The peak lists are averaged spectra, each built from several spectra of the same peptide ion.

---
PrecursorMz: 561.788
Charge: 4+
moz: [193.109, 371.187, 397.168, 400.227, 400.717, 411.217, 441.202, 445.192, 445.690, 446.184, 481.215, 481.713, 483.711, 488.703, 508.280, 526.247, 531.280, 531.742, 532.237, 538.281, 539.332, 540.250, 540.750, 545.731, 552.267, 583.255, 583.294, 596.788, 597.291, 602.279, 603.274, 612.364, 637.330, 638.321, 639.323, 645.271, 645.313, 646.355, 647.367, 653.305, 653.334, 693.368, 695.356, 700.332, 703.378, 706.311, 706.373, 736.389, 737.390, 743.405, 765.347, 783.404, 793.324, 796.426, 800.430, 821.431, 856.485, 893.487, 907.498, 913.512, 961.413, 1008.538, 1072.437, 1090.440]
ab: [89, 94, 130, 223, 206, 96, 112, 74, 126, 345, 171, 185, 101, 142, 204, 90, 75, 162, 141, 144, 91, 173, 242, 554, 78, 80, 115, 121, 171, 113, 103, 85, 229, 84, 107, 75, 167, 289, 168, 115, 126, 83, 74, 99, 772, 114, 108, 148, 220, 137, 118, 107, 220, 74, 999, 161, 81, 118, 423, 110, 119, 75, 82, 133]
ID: GGHGHPYSPAELQLPGFVPQR (near certain)
Theoretical neutral mass: 2243.1236 Da
Cleavages seen: 11 of 20
Annotated peaks:
ELQ internal	371.187
b8^2+	397.168
y3	400.227
y7^2+	400.717
PAEL internal	411.217
b9^2+	445.690
b5	446.184
b10^2+	481.215
b10^2+ isotope	481.713
b11^2+	545.731
b12^2+	602.279
PYSPAE internal	645.271
y5	646.355
y5 isotope	647.367
y6	703.378
y7-17	783.404
b8	793.324
y7	800.430
y8	913.512
b10	961.413
b11-18	1072.437
b11	1090.440

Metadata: This sample is of Zea mays origin. Which fragmentation method? CID.